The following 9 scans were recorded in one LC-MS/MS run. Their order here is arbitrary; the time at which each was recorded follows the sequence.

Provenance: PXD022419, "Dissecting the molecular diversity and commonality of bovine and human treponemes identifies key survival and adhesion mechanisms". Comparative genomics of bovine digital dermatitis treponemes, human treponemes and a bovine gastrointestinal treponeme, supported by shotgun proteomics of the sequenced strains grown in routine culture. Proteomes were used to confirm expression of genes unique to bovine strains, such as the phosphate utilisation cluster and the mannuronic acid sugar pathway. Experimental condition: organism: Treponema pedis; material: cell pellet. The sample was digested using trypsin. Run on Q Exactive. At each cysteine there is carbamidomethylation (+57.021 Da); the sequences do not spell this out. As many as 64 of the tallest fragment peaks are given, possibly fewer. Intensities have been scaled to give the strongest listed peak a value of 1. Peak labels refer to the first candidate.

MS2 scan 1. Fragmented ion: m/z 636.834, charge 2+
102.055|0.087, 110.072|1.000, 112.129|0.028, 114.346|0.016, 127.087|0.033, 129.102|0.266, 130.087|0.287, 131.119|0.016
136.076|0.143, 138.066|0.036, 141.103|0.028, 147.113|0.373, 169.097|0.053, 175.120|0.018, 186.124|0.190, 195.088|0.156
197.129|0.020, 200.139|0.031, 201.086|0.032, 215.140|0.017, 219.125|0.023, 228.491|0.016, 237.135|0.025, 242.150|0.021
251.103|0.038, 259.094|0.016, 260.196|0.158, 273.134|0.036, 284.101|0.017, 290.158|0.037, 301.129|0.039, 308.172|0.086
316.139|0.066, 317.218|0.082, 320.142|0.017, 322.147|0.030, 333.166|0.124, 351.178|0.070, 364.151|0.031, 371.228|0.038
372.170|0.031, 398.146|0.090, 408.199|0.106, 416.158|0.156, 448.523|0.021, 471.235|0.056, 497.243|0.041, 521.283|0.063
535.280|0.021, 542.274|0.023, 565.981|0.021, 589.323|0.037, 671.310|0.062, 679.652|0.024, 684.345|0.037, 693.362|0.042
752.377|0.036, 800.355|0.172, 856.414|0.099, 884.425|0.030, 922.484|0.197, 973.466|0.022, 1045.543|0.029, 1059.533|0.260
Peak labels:
110.07 → immonium H
147.11 → y1
130.09 → y1-NH3
129.10 → y1-H2O
922.48 → y8
186.12 → a2
260.20 → y2
195.09 → int HG
136.08 → immonium Y
333.17 → b3-H2O
408.20 → b4
102.06 → immonium E
308.17 → int HGI
351.18 → b3
521.28 → b5
471.24 → int HGIY
371.23 → y3-H2O
684.35 → b6
589.32 → y5
752.38 → y6
201.09 → int AE
364.15 → int YAE
884.43 → b8
237.14 → int VH
259.09 → int EE
Possible peptides:
#1 NVHGIYAEELK (prob. 0.99)
RT: 33.4 min

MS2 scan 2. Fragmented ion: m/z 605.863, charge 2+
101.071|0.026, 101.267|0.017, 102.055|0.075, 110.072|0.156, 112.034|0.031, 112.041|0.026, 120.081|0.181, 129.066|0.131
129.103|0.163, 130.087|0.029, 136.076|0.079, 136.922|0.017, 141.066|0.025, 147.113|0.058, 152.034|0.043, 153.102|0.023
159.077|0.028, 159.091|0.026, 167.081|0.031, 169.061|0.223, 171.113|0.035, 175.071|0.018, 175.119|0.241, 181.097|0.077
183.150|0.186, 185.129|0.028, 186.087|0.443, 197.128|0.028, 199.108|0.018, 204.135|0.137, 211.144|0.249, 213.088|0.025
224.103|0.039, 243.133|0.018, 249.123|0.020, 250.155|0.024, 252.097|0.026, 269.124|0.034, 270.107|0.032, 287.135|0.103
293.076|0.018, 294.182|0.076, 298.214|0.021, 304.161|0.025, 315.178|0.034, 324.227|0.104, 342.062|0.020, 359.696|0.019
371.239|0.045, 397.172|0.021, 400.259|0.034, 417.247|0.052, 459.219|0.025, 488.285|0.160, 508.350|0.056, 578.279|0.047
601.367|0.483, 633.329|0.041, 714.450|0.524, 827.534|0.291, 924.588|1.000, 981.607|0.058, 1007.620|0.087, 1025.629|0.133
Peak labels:
924.59 → y8
714.45 → y6
601.37 → y5
186.09 → b2
827.53 → y7
211.14 → int PL
175.12 → y1
169.06 → b2-NH3
183.15 → int PL-CO
488.29 → y4
1025.63 → y9
324.23 → int PLI
287.14 → b3
1007.62 → y9-H2O
181.10 → int TP-H2O
102.06 → immonium E
508.35 → int PLILA
417.25 → y3
171.11 → int TP-CO
269.12 → b3-H2O
270.11 → b3-NH3
185.13 → int LA
101.07 → immonium Q
304.16 → y2
298.21 → int ILA
243.13 → int IE
199.11 → int TP
Possible peptides:
#1 GQTPLILAIER (prob. 0.99)
RT: 51.5 min

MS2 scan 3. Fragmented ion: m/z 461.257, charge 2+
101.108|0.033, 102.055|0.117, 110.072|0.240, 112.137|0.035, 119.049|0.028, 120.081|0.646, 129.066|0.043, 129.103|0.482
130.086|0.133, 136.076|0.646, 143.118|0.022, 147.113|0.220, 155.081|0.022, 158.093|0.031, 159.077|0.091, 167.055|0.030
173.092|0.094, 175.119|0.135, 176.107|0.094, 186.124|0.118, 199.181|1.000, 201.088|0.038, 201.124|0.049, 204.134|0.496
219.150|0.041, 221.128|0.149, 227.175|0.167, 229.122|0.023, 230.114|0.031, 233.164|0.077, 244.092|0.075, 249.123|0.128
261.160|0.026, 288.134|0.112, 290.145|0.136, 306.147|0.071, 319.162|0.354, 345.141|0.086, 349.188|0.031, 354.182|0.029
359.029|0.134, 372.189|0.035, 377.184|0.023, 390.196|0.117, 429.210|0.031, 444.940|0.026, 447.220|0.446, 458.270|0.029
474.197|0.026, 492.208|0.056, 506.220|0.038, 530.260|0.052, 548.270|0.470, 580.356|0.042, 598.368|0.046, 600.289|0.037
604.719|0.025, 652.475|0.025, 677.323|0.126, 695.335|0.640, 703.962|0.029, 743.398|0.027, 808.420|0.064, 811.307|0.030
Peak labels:
199.18 → a2
120.08 → immonium F
695.34 → y7
204.13 → y2
129.10 → y1-H2O
548.27 → y6
447.22 → y5
319.16 → y3
147.11 → y1
227.18 → b2
221.13 → int FT-CO
130.09 → y1-NH3
249.12 → int FT
677.32 → y7-H2O
186.12 → y2-H2O
390.20 → y4
288.13 → int FTG-H2O
159.08 → int TG
345.14 → int TGAD
233.16 → int IF-CO
244.09 → int GAD
306.15 → int FTG
808.42 → y8
530.26 → y6-H2O
129.07 → int GA
372.19 → y4-H2O
101.11 → immonium K
429.21 → y5-H2O
230.11 → int TGA
261.16 → int IF
377.18 → int FTGA
Possible peptides:
#1 IIFTGADGK (prob. 0.99)
RT: 32.4 min

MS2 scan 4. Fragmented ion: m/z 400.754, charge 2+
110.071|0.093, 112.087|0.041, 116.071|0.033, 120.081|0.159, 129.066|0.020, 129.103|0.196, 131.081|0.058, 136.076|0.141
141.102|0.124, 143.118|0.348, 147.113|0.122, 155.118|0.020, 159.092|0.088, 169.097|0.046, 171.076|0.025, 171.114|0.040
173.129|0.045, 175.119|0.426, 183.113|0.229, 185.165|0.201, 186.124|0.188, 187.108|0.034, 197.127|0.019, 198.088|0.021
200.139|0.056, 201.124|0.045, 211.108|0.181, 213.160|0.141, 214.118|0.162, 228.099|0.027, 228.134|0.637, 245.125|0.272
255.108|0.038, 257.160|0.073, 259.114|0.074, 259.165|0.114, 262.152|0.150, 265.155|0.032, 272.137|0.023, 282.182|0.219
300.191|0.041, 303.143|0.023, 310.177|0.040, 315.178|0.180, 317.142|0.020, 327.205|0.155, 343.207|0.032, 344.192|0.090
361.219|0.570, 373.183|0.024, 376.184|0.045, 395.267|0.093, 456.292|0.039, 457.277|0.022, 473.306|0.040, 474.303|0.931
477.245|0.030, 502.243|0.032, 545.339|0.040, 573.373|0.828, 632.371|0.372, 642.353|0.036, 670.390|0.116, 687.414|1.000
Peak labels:
687.41 → y6
474.30 → y4
573.37 → y5
228.13 → b2
361.22 → y3
175.12 → y1
245.13 → y2-NH3
282.18 → int IVS-H2O
185.17 → int VI-CO
186.12 → int NV-CO
211.11 → b2-NH3
214.12 → int NV
327.21 → b3
262.15 → y2
213.16 → int VI
670.39 → y6-NH3
344.19 → y3-NH3
200.14 → a2
169.10 → int VS-H2O
300.19 → int IVS
112.09 → immonium R-NH3
310.18 → b3-NH3
456.29 → y4-H2O
187.11 → int VS
343.21 → y3-H2O
457.28 → y4-NH3
Possible peptides:
#1 INVIVSR (prob. 0.99)
RT: 29.7 min

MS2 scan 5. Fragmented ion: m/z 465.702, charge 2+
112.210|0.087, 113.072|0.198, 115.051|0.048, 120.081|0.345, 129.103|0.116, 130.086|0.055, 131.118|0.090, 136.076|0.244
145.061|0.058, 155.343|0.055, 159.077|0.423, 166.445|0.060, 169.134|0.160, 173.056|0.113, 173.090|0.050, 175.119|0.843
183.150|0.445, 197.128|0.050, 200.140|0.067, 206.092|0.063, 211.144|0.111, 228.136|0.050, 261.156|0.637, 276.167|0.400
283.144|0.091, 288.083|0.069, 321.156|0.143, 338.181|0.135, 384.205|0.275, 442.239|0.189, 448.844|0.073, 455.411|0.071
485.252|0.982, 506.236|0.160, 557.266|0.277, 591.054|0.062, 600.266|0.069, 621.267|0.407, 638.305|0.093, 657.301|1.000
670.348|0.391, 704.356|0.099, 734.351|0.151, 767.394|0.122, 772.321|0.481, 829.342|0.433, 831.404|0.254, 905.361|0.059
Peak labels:
657.30 → y5
485.25 → y3
175.12 → y1
772.32 → y6
829.34 → y7
159.08 → b2
120.08 → immonium F
136.08 → immonium Y
321.16 → y2-NH3
338.18 → y2
173.06 → int GD
600.27 → y4
288.08 → int DGD
145.06 → int GD-CO
Possible peptides:
#1 TGDGDFYR (prob. 0.99)
Likely interfering peptide: VPLDSPM[Oxidation]R [z=2] - b2 197.13, y4 506.24, y5 621.27, y6 734.35, y7 831.40
RT: 25.6 min

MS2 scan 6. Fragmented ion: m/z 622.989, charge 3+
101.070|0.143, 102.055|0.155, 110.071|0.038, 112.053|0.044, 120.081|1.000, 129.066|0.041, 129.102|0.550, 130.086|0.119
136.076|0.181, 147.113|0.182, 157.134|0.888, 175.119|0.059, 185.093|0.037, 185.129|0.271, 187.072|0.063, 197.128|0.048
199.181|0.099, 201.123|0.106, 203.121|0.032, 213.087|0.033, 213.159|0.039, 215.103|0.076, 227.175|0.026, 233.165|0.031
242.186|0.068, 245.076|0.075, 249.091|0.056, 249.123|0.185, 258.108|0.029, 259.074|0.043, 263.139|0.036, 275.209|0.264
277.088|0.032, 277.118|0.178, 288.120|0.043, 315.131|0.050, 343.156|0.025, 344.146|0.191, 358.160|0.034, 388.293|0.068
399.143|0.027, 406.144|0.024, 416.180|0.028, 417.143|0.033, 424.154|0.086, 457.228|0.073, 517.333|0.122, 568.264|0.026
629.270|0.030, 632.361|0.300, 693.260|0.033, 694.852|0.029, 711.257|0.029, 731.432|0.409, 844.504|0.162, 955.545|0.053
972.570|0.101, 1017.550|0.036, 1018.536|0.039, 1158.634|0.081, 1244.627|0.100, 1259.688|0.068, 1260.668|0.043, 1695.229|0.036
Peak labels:
120.08 → immonium F
157.13 → a2
129.10 → y1-H2O
731.43 → y6
632.36 → y5
185.13 → b2
275.21 → y2
344.15 → int VDE
249.12 → int FE-CO
147.11 → y1
277.12 → int FE
844.50 → y7
102.06 → immonium E
101.07 → immonium Q
517.33 → y4
130.09 → y1-NH3
972.57 → y8
424.15 → int FEM[Oxidation]
1158.63 → y10
215.10 → int VD
245.08 → int DE
457.23 → int IVDE
242.19 → int IK
1259.69 → y11
388.29 → y3
187.07 → int GE
249.09 → int M[Oxidation]T
955.55 → y8-NH3
315.13 → int GEQ
259.07 → int EM[Oxidation]-H2O
288.12 → int TGE
213.16 → int IV
358.16 → int DEI
277.09 → int EM[Oxidation]
694.85 → y12-H2O^2+
258.11 → int EQ
416.18 → int TGEQ
406.14 → int FEM[Oxidation]-H2O
Possible peptides:
#1 ALFEM[Oxidation]TGEQIVDEIKK (prob. 0.99)
RT: 51.8 min

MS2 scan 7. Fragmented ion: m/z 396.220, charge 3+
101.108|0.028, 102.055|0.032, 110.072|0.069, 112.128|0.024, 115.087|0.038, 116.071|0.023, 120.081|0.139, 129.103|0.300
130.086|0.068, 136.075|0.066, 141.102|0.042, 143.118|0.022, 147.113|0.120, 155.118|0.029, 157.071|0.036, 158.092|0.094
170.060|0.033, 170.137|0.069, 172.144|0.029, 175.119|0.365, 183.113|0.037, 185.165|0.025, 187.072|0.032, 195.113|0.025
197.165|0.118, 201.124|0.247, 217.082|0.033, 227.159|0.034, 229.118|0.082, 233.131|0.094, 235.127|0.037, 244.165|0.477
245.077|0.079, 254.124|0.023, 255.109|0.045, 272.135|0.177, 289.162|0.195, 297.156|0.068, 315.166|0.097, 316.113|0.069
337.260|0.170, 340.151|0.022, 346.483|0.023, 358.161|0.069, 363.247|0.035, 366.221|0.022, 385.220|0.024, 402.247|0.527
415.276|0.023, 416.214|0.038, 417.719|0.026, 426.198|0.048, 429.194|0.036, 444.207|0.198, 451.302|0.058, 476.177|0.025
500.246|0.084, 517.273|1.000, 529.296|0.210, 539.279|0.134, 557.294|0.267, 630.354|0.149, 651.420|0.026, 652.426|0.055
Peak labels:
517.27 → y5
129.10 → y1-H2O
557.29 → b5
201.12 → a2
529.30 → a5
444.21 → b4
630.35 → y6
539.28 → b5-H2O
147.11 → y1
500.25 → y5-NH3
229.12 → b2
130.09 → y1-NH3
426.20 → b4-H2O
416.21 → a4
101.11 → immonium K
195.11 → y3^2+
340.15 → b3-NH3
Possible peptides:
#1 DLQSILAGNQK (prob. 0.99)
RT: 35.7 min

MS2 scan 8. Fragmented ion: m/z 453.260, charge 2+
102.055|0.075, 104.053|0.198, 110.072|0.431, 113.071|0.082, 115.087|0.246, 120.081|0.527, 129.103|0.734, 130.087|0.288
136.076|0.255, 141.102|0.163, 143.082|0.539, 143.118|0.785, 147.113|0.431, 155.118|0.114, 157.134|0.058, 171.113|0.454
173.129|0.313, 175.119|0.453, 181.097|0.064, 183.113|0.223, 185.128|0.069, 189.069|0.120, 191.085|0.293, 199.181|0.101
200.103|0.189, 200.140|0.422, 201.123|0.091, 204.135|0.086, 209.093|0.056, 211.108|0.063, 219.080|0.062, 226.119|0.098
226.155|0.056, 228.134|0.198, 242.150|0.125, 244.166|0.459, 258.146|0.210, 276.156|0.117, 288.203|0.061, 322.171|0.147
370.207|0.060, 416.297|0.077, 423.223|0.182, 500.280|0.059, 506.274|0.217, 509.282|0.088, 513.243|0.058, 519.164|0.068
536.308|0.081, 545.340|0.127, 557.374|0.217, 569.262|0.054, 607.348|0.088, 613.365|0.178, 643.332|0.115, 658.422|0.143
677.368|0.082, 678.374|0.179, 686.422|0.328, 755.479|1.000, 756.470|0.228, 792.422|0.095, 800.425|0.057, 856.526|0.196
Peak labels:
129.10 → y1-H2O
120.08 → immonium F
147.11 → y1
200.14 → a2
130.09 → y1-NH3
258.15 → y2-H2O
228.13 → b2
423.22 → y3
678.37 → y6
276.16 → y2
792.42 → y7
607.35 → y5
536.31 → y4
102.06 → immonium E
211.11 → b2-NH3
370.21 → b4
Possible peptides:
#1 LNAALFEK (prob. 0.99)
Likely interfering peptide: AVAAGMTPLELKR [z=3] - b2 171.11, y1 175.12, b3 242.15, y3 416.30, y4 545.34, y5 658.42, y6 755.48, y7 856.53
RT: 37.1 min

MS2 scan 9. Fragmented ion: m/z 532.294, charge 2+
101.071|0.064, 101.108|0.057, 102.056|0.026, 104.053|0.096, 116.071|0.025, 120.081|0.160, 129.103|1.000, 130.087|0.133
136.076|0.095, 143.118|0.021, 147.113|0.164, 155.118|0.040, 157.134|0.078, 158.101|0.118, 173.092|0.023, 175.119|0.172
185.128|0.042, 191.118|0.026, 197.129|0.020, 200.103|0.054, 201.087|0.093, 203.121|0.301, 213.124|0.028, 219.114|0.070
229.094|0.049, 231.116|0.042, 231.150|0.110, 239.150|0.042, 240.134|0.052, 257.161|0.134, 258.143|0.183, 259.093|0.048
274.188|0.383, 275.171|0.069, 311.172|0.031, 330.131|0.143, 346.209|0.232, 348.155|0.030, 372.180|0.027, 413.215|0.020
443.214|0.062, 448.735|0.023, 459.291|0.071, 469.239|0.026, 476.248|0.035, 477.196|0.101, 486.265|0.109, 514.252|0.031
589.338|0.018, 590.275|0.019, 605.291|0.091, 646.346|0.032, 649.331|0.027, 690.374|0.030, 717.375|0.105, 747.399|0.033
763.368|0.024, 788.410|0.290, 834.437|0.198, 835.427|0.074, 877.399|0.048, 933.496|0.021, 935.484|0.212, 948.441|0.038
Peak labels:
129.10 → y1-H2O
788.41 → y7
346.21 → y3
935.48 → y8
258.14 → y2-NH3
147.11 → y1
120.08 → immonium F
330.13 → int AEE
257.16 → y2-H2O
130.09 → y1-NH3
717.38 → y6
477.20 → int FAEE
605.29 → b5
459.29 → y4
275.17 → y2
101.07 → immonium Q
443.21 → int AEEI
101.11 → a1
476.25 → b4
348.16 → int FAE
102.06 → immonium E
Possible peptides:
#1 KFAEEIAQK (prob. 0.99)
RT: 27.1 min